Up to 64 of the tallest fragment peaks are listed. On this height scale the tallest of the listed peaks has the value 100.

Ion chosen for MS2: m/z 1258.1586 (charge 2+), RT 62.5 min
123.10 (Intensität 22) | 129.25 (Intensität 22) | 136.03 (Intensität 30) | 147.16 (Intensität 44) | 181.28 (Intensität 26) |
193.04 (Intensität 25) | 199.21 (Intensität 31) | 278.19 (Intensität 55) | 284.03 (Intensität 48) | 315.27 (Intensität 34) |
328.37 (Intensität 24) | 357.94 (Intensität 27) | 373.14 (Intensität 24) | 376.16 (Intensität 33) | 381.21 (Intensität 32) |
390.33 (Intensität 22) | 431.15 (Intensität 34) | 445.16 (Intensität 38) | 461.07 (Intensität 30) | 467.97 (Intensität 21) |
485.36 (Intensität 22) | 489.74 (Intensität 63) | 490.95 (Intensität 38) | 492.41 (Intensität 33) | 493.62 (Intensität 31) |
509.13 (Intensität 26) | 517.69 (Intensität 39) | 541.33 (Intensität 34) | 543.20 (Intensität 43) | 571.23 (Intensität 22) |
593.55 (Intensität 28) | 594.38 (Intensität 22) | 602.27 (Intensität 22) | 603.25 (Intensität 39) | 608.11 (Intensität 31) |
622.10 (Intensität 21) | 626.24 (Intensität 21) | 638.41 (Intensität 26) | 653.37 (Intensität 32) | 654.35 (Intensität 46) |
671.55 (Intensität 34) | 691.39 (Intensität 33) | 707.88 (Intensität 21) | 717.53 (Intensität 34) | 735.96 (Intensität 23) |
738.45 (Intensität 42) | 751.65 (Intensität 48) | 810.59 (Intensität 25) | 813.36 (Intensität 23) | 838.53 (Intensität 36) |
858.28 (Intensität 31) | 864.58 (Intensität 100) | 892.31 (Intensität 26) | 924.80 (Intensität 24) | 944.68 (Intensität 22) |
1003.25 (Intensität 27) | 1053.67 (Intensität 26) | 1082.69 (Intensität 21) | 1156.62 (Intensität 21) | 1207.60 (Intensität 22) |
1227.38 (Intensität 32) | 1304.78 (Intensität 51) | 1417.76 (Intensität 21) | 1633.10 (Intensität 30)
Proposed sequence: ETYNYVLSQLINNVLLEQYAK
Confidence in the match: confident
Calculated monoisotopic mass: 2514.3006 Da; Mass error: +0.8 ppm; Intensity explained: 27%; Protein match: Periplasmic chaperone PpiD (ppiD, P57550); Location: 86-106; Measured neutral mass: 2514.303 Da
Matched peaks: 129.25 y1-H2O | 136.03 imm. Y | 147.16 y1 | 376.16 b3-H2O | 381.21 y3 | 509.13 y4 | 638.41 y5 | 654.35 b5-NH3 | 671.55 b5 | 751.65 y6 | 864.58 y7 | 1304.78 y11 | 1417.76 y12 | 1633.10 y14

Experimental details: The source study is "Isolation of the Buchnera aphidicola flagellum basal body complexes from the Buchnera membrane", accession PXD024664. Organism(s): Buchnera aphidicola str. APS (Acyrthosiphon pisum). Conditions of this sample: strain: APS (symbiont of Acyrthosiphon pisum); material: Buchnera cells isolated from pea aphids; host: Acyrthosiphon pisum line LSR1, 4th instar. Peptides were produced with trypsin as the protease. Spectra were acquired on Orbitrap Fusion. Fragment m/z values are accurate only to about 0.5.